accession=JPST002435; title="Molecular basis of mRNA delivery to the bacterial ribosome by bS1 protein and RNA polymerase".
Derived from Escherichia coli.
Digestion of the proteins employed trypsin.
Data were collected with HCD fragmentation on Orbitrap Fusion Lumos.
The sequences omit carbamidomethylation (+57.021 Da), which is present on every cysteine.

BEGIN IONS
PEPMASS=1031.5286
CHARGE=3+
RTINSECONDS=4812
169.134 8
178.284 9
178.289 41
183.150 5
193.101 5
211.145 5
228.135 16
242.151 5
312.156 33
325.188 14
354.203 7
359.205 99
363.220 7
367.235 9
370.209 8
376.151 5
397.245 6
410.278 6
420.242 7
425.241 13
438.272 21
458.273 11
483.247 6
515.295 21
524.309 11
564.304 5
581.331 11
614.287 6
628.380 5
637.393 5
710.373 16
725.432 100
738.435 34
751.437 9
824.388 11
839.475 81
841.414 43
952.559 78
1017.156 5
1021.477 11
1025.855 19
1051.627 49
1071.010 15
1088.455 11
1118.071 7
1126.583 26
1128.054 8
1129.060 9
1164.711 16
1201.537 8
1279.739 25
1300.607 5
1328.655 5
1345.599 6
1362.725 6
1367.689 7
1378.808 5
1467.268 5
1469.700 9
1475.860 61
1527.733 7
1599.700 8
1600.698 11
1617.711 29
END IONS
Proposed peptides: unidentified